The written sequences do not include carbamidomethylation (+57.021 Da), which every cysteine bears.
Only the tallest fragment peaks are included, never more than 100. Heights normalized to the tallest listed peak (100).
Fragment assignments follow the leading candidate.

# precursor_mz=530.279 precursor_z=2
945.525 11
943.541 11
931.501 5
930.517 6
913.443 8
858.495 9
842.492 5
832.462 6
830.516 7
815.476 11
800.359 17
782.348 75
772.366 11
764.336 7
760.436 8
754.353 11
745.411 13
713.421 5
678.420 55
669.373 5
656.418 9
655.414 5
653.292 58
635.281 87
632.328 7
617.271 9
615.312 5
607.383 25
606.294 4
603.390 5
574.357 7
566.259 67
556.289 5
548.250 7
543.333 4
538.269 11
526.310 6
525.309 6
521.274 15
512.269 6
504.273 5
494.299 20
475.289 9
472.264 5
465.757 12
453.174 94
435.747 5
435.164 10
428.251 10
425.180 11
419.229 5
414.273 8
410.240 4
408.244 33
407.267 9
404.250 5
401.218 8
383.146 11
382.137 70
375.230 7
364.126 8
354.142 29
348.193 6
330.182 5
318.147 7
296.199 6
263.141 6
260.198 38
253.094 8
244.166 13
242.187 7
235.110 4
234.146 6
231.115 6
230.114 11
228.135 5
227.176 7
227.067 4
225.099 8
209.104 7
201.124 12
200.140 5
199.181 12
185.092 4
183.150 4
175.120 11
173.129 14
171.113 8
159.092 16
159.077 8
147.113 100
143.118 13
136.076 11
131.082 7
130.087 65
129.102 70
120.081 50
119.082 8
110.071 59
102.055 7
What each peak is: y1 = 147.113; y2 = 260.198; y3 = 407.267; y4 = 494.299; y5 = 607.383; y6 = 678.420; y7 = 815.476; y7^2 = 408.244; y8^2 = 465.757; b3 = 382.137; b4 = 453.174; b5 = 566.259; b6 = 653.292; b7 = 800.359; b8 = 913.443; y1-18 = 129.102; y1-17 = 130.087; y2-18 = 242.187; b2-18 = 227.067; b3-18 = 364.126; b4-18 = 435.164; b5-18 = 548.250; b6-18 = 635.281; b6-18^2 = 318.147; b7-18 = 782.348; a1 = 102.055; a3 = 354.142; a4 = 425.180; a7 = 772.366; prec-18^2 = 521.274; internal-LS-28 = 173.129; internal-LS = 201.124; internal-HA = 209.104; internal-DH-28 = 225.099; internal-SF = 235.110; internal-DH = 253.094; internal-LSF-18 = 330.182; internal-LSF = 348.193; internal-ALSF = 419.229; immonium H = 110.071; immonium F = 120.081
First choice: (ac)-SDHALSFLK
ID confidence: secure, 99%
Modified residues: acetylation on the N-terminus
Calculated mass: 1058.5397 Da
Bond coverage: 8 of 8
Protein: ADP/ATP translocase (SLC25A4, A0A6J2DKT4)
Taxon: Zalophus californianus
Order taken from the database: none

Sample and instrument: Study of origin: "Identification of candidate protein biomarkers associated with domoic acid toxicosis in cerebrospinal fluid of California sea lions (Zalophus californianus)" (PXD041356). Taxonomy: Zalophus californianus. The digest was prepared with trypsin. MS/MS acquired on Orbitrap Fusion Lumos.